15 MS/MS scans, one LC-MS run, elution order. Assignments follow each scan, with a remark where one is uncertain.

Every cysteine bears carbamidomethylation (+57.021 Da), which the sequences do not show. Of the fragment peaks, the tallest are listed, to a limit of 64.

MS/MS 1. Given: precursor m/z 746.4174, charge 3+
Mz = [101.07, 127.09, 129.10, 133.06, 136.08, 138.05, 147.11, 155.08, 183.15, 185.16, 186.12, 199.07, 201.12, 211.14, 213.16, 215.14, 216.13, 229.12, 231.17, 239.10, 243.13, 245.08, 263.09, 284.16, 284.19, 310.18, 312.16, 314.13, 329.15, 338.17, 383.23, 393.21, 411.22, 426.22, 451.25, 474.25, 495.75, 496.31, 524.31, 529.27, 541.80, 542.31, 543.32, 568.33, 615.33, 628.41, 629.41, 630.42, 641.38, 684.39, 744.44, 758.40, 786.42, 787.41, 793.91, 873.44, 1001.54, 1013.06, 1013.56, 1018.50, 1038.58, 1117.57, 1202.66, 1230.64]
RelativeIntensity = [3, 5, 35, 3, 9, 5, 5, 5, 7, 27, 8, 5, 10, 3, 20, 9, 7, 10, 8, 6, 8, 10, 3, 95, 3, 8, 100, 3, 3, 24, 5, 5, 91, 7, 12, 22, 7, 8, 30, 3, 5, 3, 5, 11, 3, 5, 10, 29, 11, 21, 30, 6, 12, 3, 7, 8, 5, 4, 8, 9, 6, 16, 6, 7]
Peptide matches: {"IVETAKRSGASVSGPIPLPTEK": 0.90}
Backbone bonds with an ion: 5 of 21
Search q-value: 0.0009
Order not fixed by the main ion series: I1-V2, E3-V12, S13-I16, P17-L18, P19-E21
Peaks accounted for:
- y1-H2O, 129.10
- a2, 185.16
- y4, 474.25
- y6, 684.39
- b2, 213.16
- y4-NH3^2, 229.12
- y20^2 13C, 1013.56
- y10, 1038.58
- b11-H2O^2, 541.80
- y1, 147.11
- y20^2, 1013.06

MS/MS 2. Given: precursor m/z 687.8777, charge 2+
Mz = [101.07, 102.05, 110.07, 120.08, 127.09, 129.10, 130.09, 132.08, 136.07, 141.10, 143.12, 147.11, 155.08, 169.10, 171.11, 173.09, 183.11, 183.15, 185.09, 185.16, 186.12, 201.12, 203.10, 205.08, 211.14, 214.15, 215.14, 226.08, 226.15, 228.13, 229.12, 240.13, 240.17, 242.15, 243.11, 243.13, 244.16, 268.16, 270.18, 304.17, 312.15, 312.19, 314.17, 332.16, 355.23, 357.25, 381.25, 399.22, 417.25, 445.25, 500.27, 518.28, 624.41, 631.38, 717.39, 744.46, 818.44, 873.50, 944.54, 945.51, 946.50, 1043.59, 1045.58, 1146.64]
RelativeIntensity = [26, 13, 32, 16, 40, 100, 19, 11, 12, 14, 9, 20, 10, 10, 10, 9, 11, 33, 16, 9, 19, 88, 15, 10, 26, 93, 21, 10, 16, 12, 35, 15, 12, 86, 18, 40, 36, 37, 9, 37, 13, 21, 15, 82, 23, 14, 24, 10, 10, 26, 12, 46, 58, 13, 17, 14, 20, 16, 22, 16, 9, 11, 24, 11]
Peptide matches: {"DLTTAEIEQKVK": 0.99}
Backbone bonds with an ion: 7 of 11
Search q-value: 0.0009
Order not fixed by the main ion series: D1-L2, E8-V11
Peaks accounted for:
- y1-H2O, 129.10
- a2, 201.12
- b2, 229.12
- imm. Q, 101.07
- y9, 1045.58
- y8, 944.54
- y1, 147.11
- y1-NH3, 130.09
- y7, 873.50
- y6, 744.46
- y3-NH3, 357.25
- b3-H2O, 312.15
- y5, 631.38
- imm. E, 102.05
- y10, 1146.64

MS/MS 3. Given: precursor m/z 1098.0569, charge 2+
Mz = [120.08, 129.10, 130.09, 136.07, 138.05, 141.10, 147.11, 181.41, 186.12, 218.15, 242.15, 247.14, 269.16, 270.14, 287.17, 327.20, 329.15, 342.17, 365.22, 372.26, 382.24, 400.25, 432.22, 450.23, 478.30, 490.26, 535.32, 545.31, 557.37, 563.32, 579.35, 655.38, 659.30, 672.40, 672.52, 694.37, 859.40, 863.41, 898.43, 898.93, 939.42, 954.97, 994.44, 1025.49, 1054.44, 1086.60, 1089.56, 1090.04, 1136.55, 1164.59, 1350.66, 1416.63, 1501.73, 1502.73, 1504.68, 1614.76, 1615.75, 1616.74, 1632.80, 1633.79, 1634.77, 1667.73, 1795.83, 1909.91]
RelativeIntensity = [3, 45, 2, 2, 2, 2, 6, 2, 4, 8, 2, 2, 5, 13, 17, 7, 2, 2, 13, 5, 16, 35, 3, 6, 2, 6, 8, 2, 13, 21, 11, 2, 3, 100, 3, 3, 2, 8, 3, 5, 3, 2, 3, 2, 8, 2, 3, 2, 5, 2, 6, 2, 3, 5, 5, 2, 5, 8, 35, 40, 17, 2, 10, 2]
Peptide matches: {"GTKIYPGENVGRGGDDTLFAK": 0.99}
Backbone bonds with an ion: 9 of 20
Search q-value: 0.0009
Order not fixed by the main ion series: G1-K3, P6-D15
Peaks accounted for:
- y1-H2O, 129.10
- y16 13C, 1633.79
- y16, 1632.80
- b4, 400.25
- b5, 563.32
- b3, 287.17
- b4-H2O, 382.24
- y3, 365.22
- b3-NH3, 270.14
- y5, 579.35
- y17, 1795.83
- y2, 218.15
- a5, 535.32
- y16-NH3 13C, 1616.74
- y1, 147.11
- b3-H2O, 269.16
- a4, 372.26
- y17^2 13C, 898.93
- y16-NH3, 1615.75
- b15 13C, 1502.73
- y6, 694.37
- imm. F, 120.08
- b15, 1501.73
- y17^2, 898.43
- b5-H2O, 545.31
- y1-NH3, 130.09
- imm. Y, 136.07
- y18^2, 954.97
- y4, 478.30
- b17^2, 859.40

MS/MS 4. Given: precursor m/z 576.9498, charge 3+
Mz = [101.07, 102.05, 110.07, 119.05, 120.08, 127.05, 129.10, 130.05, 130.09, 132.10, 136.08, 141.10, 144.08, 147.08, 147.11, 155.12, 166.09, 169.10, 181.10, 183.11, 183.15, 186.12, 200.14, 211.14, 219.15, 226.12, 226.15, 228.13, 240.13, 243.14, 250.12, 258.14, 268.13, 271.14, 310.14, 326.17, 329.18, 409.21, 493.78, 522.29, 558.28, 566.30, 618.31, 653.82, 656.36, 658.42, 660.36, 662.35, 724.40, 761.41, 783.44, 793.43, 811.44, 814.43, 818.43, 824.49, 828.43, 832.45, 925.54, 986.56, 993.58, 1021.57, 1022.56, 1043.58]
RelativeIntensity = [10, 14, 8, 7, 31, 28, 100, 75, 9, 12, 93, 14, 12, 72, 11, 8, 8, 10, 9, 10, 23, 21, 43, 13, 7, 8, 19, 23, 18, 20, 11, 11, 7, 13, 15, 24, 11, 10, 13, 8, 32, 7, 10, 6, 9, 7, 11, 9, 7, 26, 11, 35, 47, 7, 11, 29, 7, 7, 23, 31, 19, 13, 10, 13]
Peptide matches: {"EKAKEFVDTGSNLYQ": 0.85, "something unlisted": 0.15}
Backbone bonds with an ion: 6 of 14
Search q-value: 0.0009
Order not fixed by the main ion series: E1-K2, K4-V7, D8-N12
Peaks accounted for:
- imm. Y, 136.08
- y1-NH3, 130.05
- y1, 147.08
- imm. F, 120.08
- b2-H2O, 240.13
- y2, 310.14
- a1, 102.05
- b2, 258.14
- b3, 329.18
- imm. Q, 101.07
- b7, 832.45
- b7-H2O, 814.43
- b12^2, 653.82

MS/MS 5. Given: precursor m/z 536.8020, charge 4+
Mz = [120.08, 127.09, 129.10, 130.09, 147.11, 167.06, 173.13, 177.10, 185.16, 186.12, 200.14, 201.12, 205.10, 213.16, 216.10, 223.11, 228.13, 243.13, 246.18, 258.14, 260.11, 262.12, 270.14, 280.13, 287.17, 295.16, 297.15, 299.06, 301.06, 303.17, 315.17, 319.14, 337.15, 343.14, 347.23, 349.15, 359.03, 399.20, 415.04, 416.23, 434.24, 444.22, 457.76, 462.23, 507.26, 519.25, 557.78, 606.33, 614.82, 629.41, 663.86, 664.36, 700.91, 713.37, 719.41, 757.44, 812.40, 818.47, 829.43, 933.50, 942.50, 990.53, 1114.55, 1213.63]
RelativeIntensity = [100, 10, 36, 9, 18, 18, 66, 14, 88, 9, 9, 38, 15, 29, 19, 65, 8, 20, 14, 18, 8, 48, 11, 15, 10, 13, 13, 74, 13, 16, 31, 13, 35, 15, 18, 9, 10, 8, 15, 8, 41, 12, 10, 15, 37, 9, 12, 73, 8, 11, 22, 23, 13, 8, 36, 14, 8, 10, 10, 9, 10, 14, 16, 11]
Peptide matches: {"VLGGSGRKTANIGDVIVCTVK": 0.99}
Backbone bonds with an ion: 10 of 20
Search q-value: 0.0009
Order not fixed by the main ion series: V1-L2, G3-I12
Peaks accounted for:
- a2, 185.16
- y5, 606.33
- y4, 507.26
- y6, 719.41
- y1-H2O, 129.10
- int(LGGS), 315.17
- b2, 213.16
- b14^2 13C, 664.36
- b14^2, 663.86
- y3, 347.23
- y1, 147.11
- y9, 990.53
- y2, 246.18
- y7, 818.47
- y1-NH3, 130.09
- y8, 933.50
- int(LGG), 228.13

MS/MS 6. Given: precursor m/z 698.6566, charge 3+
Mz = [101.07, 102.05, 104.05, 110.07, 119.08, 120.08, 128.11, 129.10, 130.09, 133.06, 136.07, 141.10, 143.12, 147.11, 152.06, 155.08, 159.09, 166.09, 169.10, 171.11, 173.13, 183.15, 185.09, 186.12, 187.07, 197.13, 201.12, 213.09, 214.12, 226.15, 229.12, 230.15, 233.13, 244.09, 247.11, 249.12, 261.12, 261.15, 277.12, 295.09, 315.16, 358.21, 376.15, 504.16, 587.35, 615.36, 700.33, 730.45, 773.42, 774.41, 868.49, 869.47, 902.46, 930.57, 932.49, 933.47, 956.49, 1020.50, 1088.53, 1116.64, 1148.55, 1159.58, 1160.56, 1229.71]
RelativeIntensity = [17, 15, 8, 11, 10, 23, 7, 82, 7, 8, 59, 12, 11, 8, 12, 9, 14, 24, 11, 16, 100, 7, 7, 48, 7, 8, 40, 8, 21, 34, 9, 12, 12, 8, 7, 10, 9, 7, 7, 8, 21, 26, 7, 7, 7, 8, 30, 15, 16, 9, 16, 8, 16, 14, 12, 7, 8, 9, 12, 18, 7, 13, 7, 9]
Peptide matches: {"TVNVEGGMM[Oxidation]AWEGETKPKN": 0.55, "TVNVEGGM[Oxidation]MAWEGETKPKN": 0.45}
Peaks accounted for (first sequence):
- a2, 173.13
- b2, 201.12
- y3, 358.21
- b3, 315.16
- y7, 773.42
- y8, 902.46
- imm. E, 102.05
- imm. W, 159.09
- y10, 1159.58
- y9, 1088.53
- imm. M, 104.05
- int(EGG), 244.09
- y1, 133.06
- y2, 261.15
- y5, 587.35

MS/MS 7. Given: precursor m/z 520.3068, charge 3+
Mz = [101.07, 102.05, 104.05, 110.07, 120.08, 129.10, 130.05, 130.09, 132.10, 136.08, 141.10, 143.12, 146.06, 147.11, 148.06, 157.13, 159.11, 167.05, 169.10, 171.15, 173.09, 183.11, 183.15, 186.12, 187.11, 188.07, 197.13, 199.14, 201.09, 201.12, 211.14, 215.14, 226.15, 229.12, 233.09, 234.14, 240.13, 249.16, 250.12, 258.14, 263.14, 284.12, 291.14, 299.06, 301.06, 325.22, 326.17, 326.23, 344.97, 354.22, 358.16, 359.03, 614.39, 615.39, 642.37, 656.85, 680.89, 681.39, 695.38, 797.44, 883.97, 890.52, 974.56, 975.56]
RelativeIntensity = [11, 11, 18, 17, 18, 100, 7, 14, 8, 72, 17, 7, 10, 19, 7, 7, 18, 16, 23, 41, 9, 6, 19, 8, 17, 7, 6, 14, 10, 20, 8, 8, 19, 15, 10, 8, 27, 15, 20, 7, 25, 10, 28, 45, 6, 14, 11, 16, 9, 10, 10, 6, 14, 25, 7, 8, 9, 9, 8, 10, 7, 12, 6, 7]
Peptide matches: {"VVVEEIASKLKESK": 0.90}
Backbone bonds with an ion: 4 of 13
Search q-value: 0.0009
Order not fixed by the main ion series: V3-I6, A7-E12
Peaks accounted for:
- y1-H2O, 129.10
- a2, 171.15
- y1, 147.11
- b2, 199.14
- y1-NH3, 130.09
- y8, 890.52
- imm. E, 102.05
- y12^2, 680.89
- y12^2 13C, 681.39
- y3-H2O^2, 173.09
- y2, 234.14

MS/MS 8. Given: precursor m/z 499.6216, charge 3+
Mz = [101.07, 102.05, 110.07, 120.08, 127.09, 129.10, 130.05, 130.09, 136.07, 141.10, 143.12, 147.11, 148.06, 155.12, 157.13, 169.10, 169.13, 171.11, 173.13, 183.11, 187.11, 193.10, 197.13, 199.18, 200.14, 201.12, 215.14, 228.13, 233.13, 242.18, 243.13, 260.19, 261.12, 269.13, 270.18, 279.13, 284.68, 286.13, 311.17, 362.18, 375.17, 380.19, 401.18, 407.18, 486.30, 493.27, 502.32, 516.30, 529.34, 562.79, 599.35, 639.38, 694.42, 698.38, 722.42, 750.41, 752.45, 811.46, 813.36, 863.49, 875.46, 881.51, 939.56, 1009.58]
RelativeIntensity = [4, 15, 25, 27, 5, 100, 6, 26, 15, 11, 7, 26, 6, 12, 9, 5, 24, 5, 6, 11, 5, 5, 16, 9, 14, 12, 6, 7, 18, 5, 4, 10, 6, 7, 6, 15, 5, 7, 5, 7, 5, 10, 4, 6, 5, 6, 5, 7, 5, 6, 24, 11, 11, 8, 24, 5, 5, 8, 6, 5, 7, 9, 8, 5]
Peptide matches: {"M[Oxidation]LNIKEIHELIK": 0.99}
Backbone bonds with an ion: 7 of 11
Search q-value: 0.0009
Order not fixed by the main ion series: M1-L2, I4-I7
Peaks accounted for:
- y1-H2O, 129.10
- y1, 147.11
- y1-NH3, 130.09
- imm. H, 110.07
- a2, 233.13
- b2-CH4SO, 197.13
- imm. E, 102.05
- y5, 639.38
- y2, 260.19
- int(EIH), 380.19
- int(EIH-H2O), 362.18
- b2, 261.12
- b9^2, 562.79
- int(IHEL), 493.27
- b3, 375.17
- y7-H2O, 863.49
- y4, 502.32
- y2-H2O, 242.18
- b3-CH4SO, 311.17

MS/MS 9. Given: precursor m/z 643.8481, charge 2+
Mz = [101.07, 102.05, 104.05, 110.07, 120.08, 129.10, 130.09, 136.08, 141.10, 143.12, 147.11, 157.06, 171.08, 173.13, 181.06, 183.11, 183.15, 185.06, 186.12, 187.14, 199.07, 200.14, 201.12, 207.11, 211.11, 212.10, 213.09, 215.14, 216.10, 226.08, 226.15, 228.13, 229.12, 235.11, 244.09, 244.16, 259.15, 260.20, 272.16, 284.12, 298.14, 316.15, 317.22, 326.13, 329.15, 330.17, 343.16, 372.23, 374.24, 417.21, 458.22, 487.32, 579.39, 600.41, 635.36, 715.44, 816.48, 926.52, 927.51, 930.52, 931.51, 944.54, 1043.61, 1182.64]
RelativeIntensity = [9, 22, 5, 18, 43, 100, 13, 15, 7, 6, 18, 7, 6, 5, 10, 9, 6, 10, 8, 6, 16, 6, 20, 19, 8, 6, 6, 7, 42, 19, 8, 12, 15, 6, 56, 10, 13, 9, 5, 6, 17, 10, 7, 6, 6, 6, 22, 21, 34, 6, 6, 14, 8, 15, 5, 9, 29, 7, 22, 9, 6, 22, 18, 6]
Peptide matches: {"NEVQTDLIGGIK": 0.99}
Backbone bonds with an ion: 10 of 11
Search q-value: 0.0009
Order not fixed by the main ion series: N1-E2
Peaks accounted for:
- y1-H2O, 129.10
- b2, 244.09
- a2, 216.10
- y4, 374.24
- y8, 816.48
- y9-NH3, 927.51
- y9, 944.54
- imm. E, 102.05
- b3, 343.16
- b2-H2O, 226.08
- y10, 1043.61
- y1, 147.11
- y6, 600.41
- y5, 487.32
- y1-NH3, 130.09
- int(IGG), 228.13
- imm. Q, 101.07
- y7, 715.44
- y2, 260.20
- y3, 317.22
- y9-H2O, 926.52
- b3-NH3, 326.13
- int(TDL), 330.17
- int(EVQT), 458.22

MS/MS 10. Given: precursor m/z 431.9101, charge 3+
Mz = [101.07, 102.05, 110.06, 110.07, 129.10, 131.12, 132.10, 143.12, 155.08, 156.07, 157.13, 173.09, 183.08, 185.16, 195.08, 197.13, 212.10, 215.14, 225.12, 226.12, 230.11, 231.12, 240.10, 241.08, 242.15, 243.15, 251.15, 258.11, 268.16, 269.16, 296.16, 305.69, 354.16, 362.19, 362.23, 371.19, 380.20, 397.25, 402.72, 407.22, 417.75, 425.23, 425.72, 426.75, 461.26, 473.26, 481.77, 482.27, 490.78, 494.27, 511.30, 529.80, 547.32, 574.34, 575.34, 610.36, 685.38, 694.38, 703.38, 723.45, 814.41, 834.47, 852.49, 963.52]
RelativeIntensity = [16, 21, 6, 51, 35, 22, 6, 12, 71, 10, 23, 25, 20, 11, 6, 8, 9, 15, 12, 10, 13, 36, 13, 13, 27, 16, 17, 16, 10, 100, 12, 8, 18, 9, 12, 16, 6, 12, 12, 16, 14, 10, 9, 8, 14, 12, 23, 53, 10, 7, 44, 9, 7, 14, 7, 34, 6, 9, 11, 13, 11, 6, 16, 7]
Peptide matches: {"EALQELVNKHL": 0.99}
Backbone bonds with an ion: 9 of 10
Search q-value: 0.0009
Order not fixed by the main ion series: E1-A2
Peaks accounted for:
- y2, 269.16
- y8-NH3^2, 482.27
- imm. H, 110.07
- y4, 511.30
- y5, 610.36
- int(LQ), 242.15
- a2, 173.09
- y8-H2O^2, 481.77
- a1, 102.05
- b2-H2O, 183.08
- y2-H2O, 251.15
- imm. Q, 101.07
- int(LQE), 371.19
- int(QE), 258.11
- int(NK), 243.15
- y7, 852.49
- y7-H2O^2, 417.75
- int(QE-H2O), 240.10
- y6, 723.45
- int(QE-CO), 230.11
- y3, 397.25
- y6^2, 362.23
- b3-H2O, 296.16
- y8^2, 490.78
- y5^2, 305.69
- y7^2, 426.75
- y9^2, 547.32
- y8-NH3, 963.52
- y4-NH3, 494.27
- y7-H2O, 834.47
- y1, 132.10
- int(NKH), 380.20

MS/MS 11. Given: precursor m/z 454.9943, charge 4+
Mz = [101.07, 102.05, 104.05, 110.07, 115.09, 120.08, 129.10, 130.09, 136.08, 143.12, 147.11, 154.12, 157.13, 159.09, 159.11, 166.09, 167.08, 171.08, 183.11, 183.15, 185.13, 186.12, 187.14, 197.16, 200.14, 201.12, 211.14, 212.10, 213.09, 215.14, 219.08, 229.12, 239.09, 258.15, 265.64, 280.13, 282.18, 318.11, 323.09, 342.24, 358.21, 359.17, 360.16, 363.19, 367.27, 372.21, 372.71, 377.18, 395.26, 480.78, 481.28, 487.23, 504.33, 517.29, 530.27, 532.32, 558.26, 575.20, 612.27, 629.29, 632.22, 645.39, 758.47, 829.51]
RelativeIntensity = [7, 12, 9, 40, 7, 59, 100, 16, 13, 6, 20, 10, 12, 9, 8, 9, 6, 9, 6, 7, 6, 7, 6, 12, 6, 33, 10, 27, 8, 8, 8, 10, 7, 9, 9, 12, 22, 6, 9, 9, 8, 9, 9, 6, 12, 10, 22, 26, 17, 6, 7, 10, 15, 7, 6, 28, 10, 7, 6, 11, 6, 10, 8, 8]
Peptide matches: {"SDRQAALDMALKQIEK": 0.99}
Backbone bonds with an ion: 10 of 15
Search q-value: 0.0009
Order not fixed by the main ion series: S1-R3, L7-D8, Q13-E15
Peaks accounted for:
- y1-H2O, 129.10
- y1, 147.11
- y1-NH3, 130.09
- imm. E, 102.05
- b6, 629.29
- b5, 558.26
- b4, 487.23
- y3-NH3, 372.21
- y5, 645.39
- y2-H2O, 258.15
- b3, 359.17
- imm. M, 104.05
- y7, 829.51
- y6, 758.47
- y8^2 13C, 481.28
- y4, 517.29
- imm. Q, 101.07
- y8^2, 480.78
- b7-NH3^2, 363.19
- a5, 530.27
- b6-NH3, 612.27

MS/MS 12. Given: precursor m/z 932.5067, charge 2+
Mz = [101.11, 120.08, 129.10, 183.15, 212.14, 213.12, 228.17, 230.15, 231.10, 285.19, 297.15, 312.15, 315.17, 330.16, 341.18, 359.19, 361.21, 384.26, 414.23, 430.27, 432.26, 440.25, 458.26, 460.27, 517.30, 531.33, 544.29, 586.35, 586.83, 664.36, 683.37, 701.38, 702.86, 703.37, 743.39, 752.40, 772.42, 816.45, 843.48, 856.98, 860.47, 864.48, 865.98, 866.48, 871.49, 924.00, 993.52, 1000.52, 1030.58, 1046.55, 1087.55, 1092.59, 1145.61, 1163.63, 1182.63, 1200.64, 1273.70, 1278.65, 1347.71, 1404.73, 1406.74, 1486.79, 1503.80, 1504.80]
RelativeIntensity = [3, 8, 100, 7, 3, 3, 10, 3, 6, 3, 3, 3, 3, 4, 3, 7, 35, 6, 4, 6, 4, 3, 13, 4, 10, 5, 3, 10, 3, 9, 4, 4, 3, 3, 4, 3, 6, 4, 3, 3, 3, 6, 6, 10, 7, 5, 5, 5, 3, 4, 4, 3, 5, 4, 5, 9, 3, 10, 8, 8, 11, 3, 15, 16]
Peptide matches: {"TEVKDAVESIFGVKVDK": 0.70, "TEVKDAVESIFGKVVDK": 0.20}
Peaks accounted for (first sequence):
- y1-H2O, 129.10
- y3, 361.21
- b14 13C, 1504.80
- b14, 1503.80
- b4, 458.26
- y13, 1406.74
- imm. F, 120.08
- int(GVKV), 384.26
- b2, 231.10
- a4, 430.27
- b3, 330.16
- int(FGVK), 432.26
- b7, 743.39
- int(VKDA), 414.23
- b4-H2O, 440.25
- int(KDA), 315.17
- b3-H2O, 312.15
- b14^2, 752.40
- imm. K, 101.11
- int(GVK), 285.19

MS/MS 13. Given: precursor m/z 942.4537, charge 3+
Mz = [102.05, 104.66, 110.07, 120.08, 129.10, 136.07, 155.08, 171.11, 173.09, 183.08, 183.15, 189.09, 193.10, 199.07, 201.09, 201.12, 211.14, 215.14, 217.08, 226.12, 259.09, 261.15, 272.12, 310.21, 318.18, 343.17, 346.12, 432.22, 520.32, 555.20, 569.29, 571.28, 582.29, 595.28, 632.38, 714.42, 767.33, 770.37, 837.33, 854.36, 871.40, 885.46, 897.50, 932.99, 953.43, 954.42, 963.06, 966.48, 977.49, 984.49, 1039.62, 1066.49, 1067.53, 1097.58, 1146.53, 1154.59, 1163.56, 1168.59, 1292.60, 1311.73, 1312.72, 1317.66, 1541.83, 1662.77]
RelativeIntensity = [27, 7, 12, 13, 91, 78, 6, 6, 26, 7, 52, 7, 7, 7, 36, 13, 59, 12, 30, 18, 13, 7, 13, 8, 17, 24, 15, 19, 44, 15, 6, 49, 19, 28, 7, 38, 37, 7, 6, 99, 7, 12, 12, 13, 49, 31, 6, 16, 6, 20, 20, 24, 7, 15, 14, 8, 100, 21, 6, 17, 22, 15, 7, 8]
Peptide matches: {"EAAEGDLKGILGYSEEPLVSGDYNGNK": 0.99}
Backbone bonds with an ion: 16 of 26
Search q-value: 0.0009
Order not fixed by the main ion series: E1-A2, E4-G9, S14-E15, P17-L18, G21-D22, N26-K27
Peaks accounted for:
- y11, 1163.56
- y8, 854.36
- y1-H2O, 129.10
- imm. Y, 136.07
- int(PL), 211.14
- int(PL-CO), 183.15
- y9, 953.43
- y7, 767.33
- b2, 201.09
- int(SE), 217.08
- y5, 595.28
- a1, 102.05
- a2, 173.09
- b10, 984.49
- y4, 432.22
- y11^2, 582.29
- y3, 318.18
- b10-H2O, 966.48
- b11, 1097.58
- int(SEE), 346.12
- b6-H2O, 555.20
- b13, 1317.66
- y11-NH3, 1146.53
- b3, 272.12
- int(EE), 259.09
- b16, 1662.77
- b12, 1154.59
- int(PLV), 310.21
- int(SE-CO), 189.09
- y2, 261.15
- b9, 871.40
- int(SE-H2O), 199.07
- b2-H2O, 183.08
- b19-H2O^2, 977.49
- y12, 1292.60
- int(GI), 171.11
- y8-NH3, 837.33
- b12-NH3^2, 569.29

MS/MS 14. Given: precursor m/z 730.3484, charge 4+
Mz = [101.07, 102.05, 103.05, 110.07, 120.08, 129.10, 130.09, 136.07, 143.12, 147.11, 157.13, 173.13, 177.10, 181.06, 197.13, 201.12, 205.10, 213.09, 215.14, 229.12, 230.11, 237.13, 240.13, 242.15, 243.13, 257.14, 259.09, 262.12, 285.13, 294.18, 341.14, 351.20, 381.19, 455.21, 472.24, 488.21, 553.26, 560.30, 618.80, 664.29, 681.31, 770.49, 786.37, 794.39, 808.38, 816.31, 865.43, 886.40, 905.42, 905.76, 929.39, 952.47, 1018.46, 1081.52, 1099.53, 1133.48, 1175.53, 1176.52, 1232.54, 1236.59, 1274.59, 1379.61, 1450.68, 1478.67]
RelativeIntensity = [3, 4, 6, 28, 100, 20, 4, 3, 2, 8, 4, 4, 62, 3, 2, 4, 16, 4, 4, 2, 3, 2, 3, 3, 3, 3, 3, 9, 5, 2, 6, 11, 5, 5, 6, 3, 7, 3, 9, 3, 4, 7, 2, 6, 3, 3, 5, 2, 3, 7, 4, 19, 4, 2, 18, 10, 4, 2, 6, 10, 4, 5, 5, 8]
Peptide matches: {"GFGFIERENGDDVFVHFSAIQSDGFK": 0.90}
Backbone bonds with an ion: 12 of 25
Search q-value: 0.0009
Order not fixed by the main ion series: G1-F2, F4-V15, S22-D23
Peaks accounted for:
- imm. F, 120.08
- a2, 177.10
- imm. H, 110.07
- y1-H2O, 129.10
- y9, 952.47
- y10, 1099.53
- b2, 205.10
- y3, 351.20
- y11, 1236.59
- b3, 262.12
- y11^2, 618.80
- y1, 147.11
- y5, 553.26
- y24^3 13C, 905.76
- y7, 794.39
- y8, 865.43
- int(HF), 285.13
- imm. E, 102.05
- y6, 681.31
- y1-NH3, 130.09
- b18-H2O^2, 1018.46
- int(IE-CO), 215.14
- imm. Q, 101.07
- int(IE), 243.13
- int(HF-CO), 257.14
- y6-NH3, 664.29
- y24^3, 905.42
- int(IQ), 242.15
- y10-H2O, 1081.52
- int(VH), 237.13
- y2, 294.18

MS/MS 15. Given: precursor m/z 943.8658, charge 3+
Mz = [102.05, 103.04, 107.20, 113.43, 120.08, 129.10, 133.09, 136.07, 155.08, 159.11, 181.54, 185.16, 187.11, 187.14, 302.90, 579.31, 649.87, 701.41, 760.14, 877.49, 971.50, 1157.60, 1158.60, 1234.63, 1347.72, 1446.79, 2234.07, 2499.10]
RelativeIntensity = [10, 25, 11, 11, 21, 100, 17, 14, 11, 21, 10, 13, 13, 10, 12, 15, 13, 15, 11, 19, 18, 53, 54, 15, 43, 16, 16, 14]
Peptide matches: {"SVLSSKVIDNNIIVLEDLTLDTAKTK": 0.90}
Backbone bonds with an ion: 7 of 25
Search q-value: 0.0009
Order not fixed by the main ion series: S1-V2, L3-V7, I8-N11, E16-L18, T19-K26
Peaks accounted for:
- y1-H2O, 129.10
- b11 13C, 1158.60
- b11, 1157.60
- y12, 1347.72
- a2, 159.11
- y8, 877.49
- y13, 1446.79
- y11, 1234.63
- b11^2, 579.31
- b7, 701.41
- b2, 187.11
- imm. E, 102.05

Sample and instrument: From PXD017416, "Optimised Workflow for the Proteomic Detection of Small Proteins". Derived from Bacillus subtilis subsp. subtilis str. 168. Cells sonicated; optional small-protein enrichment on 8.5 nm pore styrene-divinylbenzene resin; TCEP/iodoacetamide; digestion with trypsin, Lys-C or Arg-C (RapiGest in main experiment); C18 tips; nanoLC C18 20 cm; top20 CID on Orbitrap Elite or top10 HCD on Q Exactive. Sample conditions: strain: 168 trp+; material: cells (intracellular proteins); extract: Lys-C digest; method: Q Exactive, HCD. Enzymatic digestion was performed using trypsin. The fragmentation method was HCD.